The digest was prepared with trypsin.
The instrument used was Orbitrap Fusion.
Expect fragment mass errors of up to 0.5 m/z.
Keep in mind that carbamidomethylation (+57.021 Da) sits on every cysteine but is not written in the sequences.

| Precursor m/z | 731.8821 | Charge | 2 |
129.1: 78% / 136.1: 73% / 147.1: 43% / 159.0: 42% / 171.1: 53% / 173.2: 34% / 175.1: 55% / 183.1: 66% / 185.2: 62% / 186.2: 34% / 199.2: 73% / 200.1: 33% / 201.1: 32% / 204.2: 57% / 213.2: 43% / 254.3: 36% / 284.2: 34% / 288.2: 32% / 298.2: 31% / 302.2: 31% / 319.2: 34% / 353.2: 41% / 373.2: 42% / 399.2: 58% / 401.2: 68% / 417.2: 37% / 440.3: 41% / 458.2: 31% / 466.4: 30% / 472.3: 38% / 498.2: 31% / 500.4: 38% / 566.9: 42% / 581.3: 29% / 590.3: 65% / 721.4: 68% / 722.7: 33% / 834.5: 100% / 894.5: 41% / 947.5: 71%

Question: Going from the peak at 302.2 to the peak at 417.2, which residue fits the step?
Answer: The spacing comes out at 115.0. That corresponds to aspartate (D), residue mass 115.0.

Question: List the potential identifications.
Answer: ETADVILMGASTVR
Match confidence: 0.99

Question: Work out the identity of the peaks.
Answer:
- 175.1: y1
- 302.2: b3
- 399.2: b4-H2O
- 417.2: b4
- 498.2: b5-H2O
- 581.3: y11++
- 590.3: y6
- 721.4: y7
- 834.5: y8
- 947.5: y9

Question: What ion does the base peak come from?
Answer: At m/z 834.5 the ion is y8, which denotes the last 8 residues (LMGASTVR), charge 1+.

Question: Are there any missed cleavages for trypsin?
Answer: The peptide contains none.